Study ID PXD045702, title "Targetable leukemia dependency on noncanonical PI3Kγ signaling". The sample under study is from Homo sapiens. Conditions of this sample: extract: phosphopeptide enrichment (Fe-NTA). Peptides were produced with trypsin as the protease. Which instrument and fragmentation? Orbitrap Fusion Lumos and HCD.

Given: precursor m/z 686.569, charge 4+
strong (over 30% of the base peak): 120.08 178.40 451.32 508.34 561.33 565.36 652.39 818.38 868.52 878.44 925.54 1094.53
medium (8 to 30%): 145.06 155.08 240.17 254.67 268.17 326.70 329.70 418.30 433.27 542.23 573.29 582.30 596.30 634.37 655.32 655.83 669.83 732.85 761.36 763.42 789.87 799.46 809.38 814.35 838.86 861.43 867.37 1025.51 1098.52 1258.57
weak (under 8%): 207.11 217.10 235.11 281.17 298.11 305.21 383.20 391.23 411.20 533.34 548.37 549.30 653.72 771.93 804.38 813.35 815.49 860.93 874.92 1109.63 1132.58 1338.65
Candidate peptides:
- (+304.21)-LTDEDFS(+79.97)PFGS(+79.97)GGGLFSGGK(+304.21) - 99%
PTMs: a TMTpro tag on the N-terminus, phosphorylation on S7, phosphorylation on S11 and a TMTpro tag on K20
Calculated monoisotopic mass: 2742.2476 Da
Share of listed intensity explained: 40%
Bonds covered: 10 of 19
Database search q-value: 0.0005
Measured neutral mass: 2742.247 Da
Order not shown by the fragments: T2-D3, S7-L15
Annotated peaks: 451.32 y1, 508.34 y2, 254.67 y2++, 565.36 y3, 652.39 y4, 326.70 y4++, 799.46 y5, 418.30 b1, 634.37 b3, 763.42 b4, 878.44 b5, 1025.51 b6, 391.23 y5-H2O++, 1094.53 b7-H3PO4, 1338.65 b9-H3PO4, 120.08 imm F, 305.21 whole tag